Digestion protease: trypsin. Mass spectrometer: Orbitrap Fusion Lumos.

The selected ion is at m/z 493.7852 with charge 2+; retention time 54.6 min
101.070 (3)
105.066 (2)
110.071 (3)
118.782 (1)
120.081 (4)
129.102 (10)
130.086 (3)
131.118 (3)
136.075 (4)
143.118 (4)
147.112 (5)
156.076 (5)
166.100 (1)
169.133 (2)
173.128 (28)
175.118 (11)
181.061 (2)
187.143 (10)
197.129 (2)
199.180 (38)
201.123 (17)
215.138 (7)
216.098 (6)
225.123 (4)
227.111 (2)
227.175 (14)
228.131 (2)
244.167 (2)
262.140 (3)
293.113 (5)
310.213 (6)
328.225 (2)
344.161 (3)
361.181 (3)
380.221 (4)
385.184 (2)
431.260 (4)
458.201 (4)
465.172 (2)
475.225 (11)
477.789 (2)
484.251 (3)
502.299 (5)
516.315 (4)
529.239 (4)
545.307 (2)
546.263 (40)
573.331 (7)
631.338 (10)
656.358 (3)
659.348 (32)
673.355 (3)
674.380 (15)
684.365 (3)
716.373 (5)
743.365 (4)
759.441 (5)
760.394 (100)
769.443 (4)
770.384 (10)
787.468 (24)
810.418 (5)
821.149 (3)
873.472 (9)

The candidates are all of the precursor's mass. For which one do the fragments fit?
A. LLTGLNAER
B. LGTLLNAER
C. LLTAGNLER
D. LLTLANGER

It is D, LLTLANGER.

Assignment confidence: very high
Peak assignments: 175.118: y1, 361.181: y3, 475.225: y4, 546.263: y5, 659.348: y6, 760.394: y7, 873.472: y8, 227.175: b2, 328.225: b3, 458.201: y4-17, 529.239: y5-17, 743.365: y7-17, 310.213: b3-18, 199.180: a2, 187.143: int(LT-28), 197.129: int(LT-18), 215.138: int(LT)